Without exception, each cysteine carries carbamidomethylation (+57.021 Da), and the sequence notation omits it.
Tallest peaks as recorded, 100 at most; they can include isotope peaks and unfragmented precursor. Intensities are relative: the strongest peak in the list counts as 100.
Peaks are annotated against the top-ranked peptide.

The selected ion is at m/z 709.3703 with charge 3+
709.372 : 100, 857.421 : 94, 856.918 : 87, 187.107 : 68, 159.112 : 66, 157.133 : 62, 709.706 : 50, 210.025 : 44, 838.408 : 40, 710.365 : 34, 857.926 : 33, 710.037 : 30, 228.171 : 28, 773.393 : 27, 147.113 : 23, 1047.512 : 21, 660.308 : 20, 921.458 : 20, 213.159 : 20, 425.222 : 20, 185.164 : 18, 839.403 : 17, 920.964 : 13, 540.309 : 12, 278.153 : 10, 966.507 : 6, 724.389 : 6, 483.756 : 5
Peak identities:
y1 +K: 147.11
y2 +M: 278.15
y3 +F: 425.22
y7: 838.41
y8 +K: 966.51
y8 2+: 483.76
y15 2+: 856.92
y16 2+ +K: 920.96
b2 +SV: 187.11
b10: 1047.51
a2: 159.11
precursor 3+: 709.37
int VK: 228.17
precursor 3+ 13C: 709.71
precursor 3+ 13C2: 710.04
precursor 3+ 13C3: 710.37
y15 2+ 13C: 857.42
y15 2+ 13C2: 857.93
y16 2+ 13C: 921.46
Best match: SVVKPNSYGDIKNLADFMK
Confidence in the match: 0.99
Mods: none | Matched intensity: 77% | Cleavages seen: 9 of 18 | Source protein: Outer membrane porin F (oprF, Q88L46)

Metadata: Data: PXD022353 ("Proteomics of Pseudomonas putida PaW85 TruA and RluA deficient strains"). Species: Pseudomonas putida KT2440. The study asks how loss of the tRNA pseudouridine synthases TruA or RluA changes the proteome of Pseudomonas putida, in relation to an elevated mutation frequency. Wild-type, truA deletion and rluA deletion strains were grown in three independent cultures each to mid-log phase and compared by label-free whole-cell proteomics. Sample details: strain: PaW85 (KT2440 isogenic); material: whole cells; genotype: wild type; medium: M9 glucose + casamino acids; time: mid-log phase. Enzyme used for proteolysis: trypsin. The instrument in this experiment was LTQ Orbitrap XL.